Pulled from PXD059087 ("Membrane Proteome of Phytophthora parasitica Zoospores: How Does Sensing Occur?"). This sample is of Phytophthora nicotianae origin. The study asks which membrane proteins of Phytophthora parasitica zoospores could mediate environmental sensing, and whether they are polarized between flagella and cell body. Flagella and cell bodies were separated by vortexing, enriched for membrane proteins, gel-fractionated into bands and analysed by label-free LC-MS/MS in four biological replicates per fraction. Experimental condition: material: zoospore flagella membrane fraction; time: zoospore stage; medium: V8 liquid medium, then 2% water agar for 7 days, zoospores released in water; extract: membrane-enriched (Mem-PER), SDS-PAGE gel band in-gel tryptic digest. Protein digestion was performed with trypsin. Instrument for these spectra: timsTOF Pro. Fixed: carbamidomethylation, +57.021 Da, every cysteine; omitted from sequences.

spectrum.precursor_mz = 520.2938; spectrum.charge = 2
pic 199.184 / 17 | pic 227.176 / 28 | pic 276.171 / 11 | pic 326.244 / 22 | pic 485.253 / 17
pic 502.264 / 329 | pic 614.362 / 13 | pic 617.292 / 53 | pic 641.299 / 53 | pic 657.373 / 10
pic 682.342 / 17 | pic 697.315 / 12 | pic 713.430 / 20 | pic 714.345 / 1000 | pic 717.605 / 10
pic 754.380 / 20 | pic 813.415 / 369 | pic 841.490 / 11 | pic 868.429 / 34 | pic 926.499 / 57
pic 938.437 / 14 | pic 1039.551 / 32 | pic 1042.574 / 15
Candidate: ILVPDPETR (confidence 99%)
Modifications: none
Chemical formula: C46H78N12O15
Mass error: +2.0 ppm
Bonds covered: 6 of 8
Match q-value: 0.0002
Annotation:
pic 199.184 / 17 (a2) | pic 227.176 / 28 (b2) | pic 276.171 / 11 (y2) | pic 326.244 / 22 (b3) | pic 485.253 / 17 (?)
pic 502.264 / 329 (y4) | pic 614.362 / 13 (?) | pic 617.292 / 53 (y5) | pic 641.299 / 53 (?) | pic 657.373 / 10 (?)
pic 682.342 / 17 (?) | pic 697.315 / 12 (y6-NH3) | pic 713.430 / 20 (?) | pic 714.345 / 1000 (y6) | pic 717.605 / 10 (?)
pic 754.380 / 20 (?) | pic 813.415 / 369 (y7) | pic 841.490 / 11 (?) | pic 868.429 / 34 (?) | pic 926.499 / 57 (y8)
pic 938.437 / 14 (?) | pic 1039.551 / 32 (?) | pic 1042.574 / 15 (?)